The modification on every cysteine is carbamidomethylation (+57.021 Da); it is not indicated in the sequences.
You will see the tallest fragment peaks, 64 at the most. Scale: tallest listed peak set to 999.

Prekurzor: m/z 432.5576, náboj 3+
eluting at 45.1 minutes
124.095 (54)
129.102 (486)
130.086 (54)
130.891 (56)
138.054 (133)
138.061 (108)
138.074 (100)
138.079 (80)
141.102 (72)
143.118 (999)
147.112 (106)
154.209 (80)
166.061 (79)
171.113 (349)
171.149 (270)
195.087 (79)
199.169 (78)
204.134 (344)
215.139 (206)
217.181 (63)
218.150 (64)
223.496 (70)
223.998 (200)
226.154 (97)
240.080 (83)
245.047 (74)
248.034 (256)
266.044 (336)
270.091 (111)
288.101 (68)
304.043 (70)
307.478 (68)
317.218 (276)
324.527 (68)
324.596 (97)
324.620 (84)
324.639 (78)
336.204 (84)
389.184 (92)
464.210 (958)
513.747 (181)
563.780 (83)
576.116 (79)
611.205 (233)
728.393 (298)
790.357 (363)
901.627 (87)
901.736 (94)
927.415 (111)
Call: AVVVHGDADDLGK
Reliability: 0.99
Molecular formula: C55H90N16O20
Calculated mass: 1294.6517 Da
Precursor error: -0.6 ppm
Observed mass: 1294.651 Da
Explained peaks:
124.095 (54) "n/a"
129.102 (486) "y1-H2O"
130.086 (54) "y1-NH3"
130.891 (56) "n/a"
138.054 (133) "n/a"
138.061 (108) "n/a"
138.074 (100) "n/a"
138.079 (80) "n/a"
141.102 (72) "n/a"
143.118 (999) "a2"
147.112 (106) "y1"
154.209 (80) "n/a"
166.061 (79) "n/a"
171.113 (349) "b2"
171.149 (270) "n/a"
195.087 (79) "int(HG)"
199.169 (78) "n/a"
204.134 (344) "y2"
215.139 (206) "n/a"
217.181 (63) "n/a"
218.150 (64) "n/a"
223.496 (70) "n/a"
223.998 (200) "n/a"
226.154 (97) "n/a"
240.080 (83) "n/a"
245.047 (74) "n/a"
248.034 (256) "n/a"
266.044 (336) "n/a"
270.091 (111) "n/a"
288.101 (68) "n/a"
304.043 (70) "n/a"
307.478 (68) "n/a"
317.218 (276) "y3"
324.527 (68) "n/a"
324.596 (97) "n/a"
324.620 (84) "n/a"
324.639 (78) "n/a"
336.204 (84) "int(VVH)"
389.184 (92) "n/a"
464.210 (958) "y9(2+)"
513.747 (181) "y10(2+)"
563.780 (83) "n/a"
576.116 (79) "n/a"
611.205 (233) "n/a"
728.393 (298) "n/a"
790.357 (363) "y8"
901.627 (87) "n/a"
901.736 (94) "n/a"
927.415 (111) "y9"

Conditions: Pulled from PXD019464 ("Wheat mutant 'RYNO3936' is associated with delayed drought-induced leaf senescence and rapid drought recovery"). In terms of species, the sample is from Triticum aestivum. Wheat mutant RYNO3936 and its wild-type parent Tugela DN were subjected to water deficit stress and re-watering. Leaf proteomes were compared over time (day 0, 7, 14, 21) by iTRAQ LC-MS. Conditions of this sample: material: leaf. Enzyme: trypsin. Run on Orbitrap Fusion.